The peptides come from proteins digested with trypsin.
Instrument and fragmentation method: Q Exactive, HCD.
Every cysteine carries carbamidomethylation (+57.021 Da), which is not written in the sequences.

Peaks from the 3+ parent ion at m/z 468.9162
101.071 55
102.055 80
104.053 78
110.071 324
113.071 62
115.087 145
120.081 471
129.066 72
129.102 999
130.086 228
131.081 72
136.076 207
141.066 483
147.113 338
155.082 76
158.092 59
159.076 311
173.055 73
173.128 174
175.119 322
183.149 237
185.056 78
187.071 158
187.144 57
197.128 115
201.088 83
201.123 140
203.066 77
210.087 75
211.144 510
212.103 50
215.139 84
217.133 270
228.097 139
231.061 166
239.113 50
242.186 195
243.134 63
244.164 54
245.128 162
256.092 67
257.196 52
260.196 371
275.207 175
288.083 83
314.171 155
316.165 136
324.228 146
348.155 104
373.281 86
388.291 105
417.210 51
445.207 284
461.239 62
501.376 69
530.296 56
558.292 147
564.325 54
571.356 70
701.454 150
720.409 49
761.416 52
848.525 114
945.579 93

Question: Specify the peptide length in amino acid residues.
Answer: Length: 13 residues.

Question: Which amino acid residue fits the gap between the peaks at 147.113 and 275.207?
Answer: The gap is 128.094, which matches lysine (K), residue mass 128.095.

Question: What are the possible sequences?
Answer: ADDGTPFAEILKK, 0.99

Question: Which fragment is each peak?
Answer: 102.055 (immonium E), 120.081 (immonium F), 129.102 (y1-H2O), 130.086 (y1-NH3), 147.113 (y1), 159.076 (a2), 187.071 (b2), 257.196 (y2-H2O), 275.207 (y2), 288.083 (DDG internal), 314.171 (AEI internal), 316.165 (PFA internal), 348.155 (FAE internal), 388.291 (y3), 417.210 (TPFA internal), 445.207 (PFAE internal), 461.239 (FAEI internal), 501.376 (y4), 558.292 (PFAEI internal), 701.454 (y6), 848.525 (y7), 945.579 (y8)

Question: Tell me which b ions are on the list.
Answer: b2.

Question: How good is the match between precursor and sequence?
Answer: Taking 468.9172 as the calculated m/z, the error equals -2.0 ppm.

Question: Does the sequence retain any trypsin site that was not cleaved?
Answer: The sequence shows 1: after K12.